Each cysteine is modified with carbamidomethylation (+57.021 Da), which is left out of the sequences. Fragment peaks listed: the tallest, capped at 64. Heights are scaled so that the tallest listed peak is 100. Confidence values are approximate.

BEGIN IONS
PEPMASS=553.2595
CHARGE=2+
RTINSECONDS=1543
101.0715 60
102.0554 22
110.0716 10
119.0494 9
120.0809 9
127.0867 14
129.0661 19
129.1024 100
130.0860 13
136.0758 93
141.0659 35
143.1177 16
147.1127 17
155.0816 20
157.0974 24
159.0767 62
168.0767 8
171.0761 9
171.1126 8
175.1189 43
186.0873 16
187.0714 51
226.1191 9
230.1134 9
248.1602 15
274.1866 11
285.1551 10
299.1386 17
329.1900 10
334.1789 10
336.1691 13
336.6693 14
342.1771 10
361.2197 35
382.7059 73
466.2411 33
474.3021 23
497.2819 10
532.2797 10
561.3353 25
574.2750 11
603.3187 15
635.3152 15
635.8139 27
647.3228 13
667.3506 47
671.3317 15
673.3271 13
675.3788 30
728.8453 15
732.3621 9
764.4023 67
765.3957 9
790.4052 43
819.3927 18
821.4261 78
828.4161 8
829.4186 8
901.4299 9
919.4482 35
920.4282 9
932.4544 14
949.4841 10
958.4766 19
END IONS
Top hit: GEEDNSLSVR (0.99)
Modifications: none
Formula: C43H72N14O20
Calculated mass: 1104.5047 Da
Mass error: -0.3 ppm
Protein: CD82 antigen (CD82, P27701)
Organism: Homo sapiens
Measured neutral mass: 1104.504 Da
Matched peaks:
ion	m/z
y1	175.12
y2	274.19
y3	361.22
y4	474.30
y5	561.34
y6	675.38
y7	790.41
y8	919.45
b2	187.07
y6-H2O^2	329.19
y8-H2O	901.43
a2	159.08
imm. E	102.06

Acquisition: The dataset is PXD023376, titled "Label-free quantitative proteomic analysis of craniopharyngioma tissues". Sample source (organism): Homo sapiens. Recorded for this sample: material: tumor tissue; clinical group: papillary craniopharyngioma. The enzyme used for digestion was trypsin. Which instrument and fragmentation? Q Exactive Plus and HCD.